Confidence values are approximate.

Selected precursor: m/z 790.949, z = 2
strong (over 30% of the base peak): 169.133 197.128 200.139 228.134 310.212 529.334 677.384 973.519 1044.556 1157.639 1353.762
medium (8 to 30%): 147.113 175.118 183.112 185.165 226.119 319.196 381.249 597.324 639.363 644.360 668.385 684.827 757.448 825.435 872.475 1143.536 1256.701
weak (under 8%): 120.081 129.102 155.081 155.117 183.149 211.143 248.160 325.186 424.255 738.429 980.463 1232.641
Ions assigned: {"y1": 147.113, "y2": 248.160, "y3": 319.196, "y5": 529.334, "y6": 644.360, "y7": 757.448, "y8": 872.475, "y9": 973.519, "y10": 1044.556, "y11": 1157.639, "y12": 1256.701, "y13": 1353.762, "y13^2": 677.384, "b2": 228.134, "b3": 325.186, "b4": 424.255, "y1-H2O": 129.102, "y13-H2O^2": 668.385, "a2": 200.139, "int(PV-CO)": 169.133, "int(IP-CO)": 183.149, "int(PV)": 197.128, "int(IP)": 211.143, "int(IPV)": 310.212, "int(PVLA)": 381.249, "int(PVLATD)": 597.324}
Likeliest peptide: NIPVLATDIDPIATK [confident]
Share of listed intensity explained: 87%; Bond coverage: 12 of 14; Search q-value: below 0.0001; Precursor neutral mass: 1579.883 Da

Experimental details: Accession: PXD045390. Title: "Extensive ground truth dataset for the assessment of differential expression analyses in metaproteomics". For digestion, trypsin was used. Precursors were fragmented using HCD; instrument: Orbitrap Exploris 480.